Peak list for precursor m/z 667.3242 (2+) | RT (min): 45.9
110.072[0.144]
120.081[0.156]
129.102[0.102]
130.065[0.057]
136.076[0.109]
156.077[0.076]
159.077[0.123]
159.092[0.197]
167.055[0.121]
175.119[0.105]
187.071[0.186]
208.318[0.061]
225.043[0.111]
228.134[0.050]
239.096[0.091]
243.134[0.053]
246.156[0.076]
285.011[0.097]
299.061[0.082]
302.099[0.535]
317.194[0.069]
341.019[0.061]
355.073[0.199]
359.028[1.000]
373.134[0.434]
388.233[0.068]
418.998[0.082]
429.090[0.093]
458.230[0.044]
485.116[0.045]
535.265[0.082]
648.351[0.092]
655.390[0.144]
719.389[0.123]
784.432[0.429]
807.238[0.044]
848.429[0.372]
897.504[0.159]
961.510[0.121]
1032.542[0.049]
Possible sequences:
  DADAIEALM(ox)AAAR: 99%
Molecular formula: C54H92N16O21S | Theoretical neutral mass: 1332.6344 Da | Error: -0.4 ppm | Bonds covered: 11 of 12 | Neutral mass: 1332.634 Da
What each peak is: b_3 = 302.099; b_4 = 373.134; y_8-CH4SO = 784.432; y_8 = 848.429; b_2 = 187.071; y_7-CH4SO = 655.390; a_2 = 159.077; y_7 = 719.389; y_9 = 961.510; y_1 = 175.119; y_6 = 648.351; y_5 = 535.265; y_2 = 246.156; y_3 = 317.194; y_4 = 388.233; y_10 = 1032.542

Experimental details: Protease: trypsin. Instrument: Q Exactive (fragmentation by HCD).